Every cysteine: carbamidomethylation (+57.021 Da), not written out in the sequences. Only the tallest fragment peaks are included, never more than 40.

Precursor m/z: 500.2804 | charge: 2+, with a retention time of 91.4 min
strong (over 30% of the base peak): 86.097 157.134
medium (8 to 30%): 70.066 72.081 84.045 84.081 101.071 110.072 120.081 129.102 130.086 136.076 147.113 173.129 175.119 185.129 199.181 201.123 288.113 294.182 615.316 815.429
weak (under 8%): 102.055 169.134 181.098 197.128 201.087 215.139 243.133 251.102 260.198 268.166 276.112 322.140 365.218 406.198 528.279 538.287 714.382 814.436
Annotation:
| m/z | ion |
|---|---|
| 147.113 | y1 +K |
| 294.182 | y2 +F |
| 365.218 | y3 +A |
| 528.279 | y4 +Y |
| 615.316 | y5 +S |
| 714.382 | y6 +V |
| 815.429 | y7 +T |
| 185.129 | b2 +AI |
| 129.102 | y1-H2O |
| 130.086 | y1-NH3 |
| 268.166 | b3-H2O |
| 157.134 | a2 |
| 173.129 | internal TV-CO |
| 197.128 | internal IT-H2O |
| 201.123 | internal TV |
| 215.139 | internal IT |
| 251.102 | internal SY |
| 322.140 | internal SYA |
| 72.081 | V immonium |
| 84.081 | K-NH3 immonium |
| 86.097 | L/I immonium |
| 120.081 | F immonium |
| 136.076 | Y immonium |
Shortlist:
#1 AITVSYAFK	confident, 99%
Precursor error: +2.6 ppm; Bonds covered: 7 of 8; Stretches of unproven order: A1-I2

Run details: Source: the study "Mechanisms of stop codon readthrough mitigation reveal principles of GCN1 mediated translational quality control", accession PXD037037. The study's record names Caenorhabditis elegans and Homo sapiens. The proteins had been digested by trypsin. Acquisition: HCD on Q Exactive HF.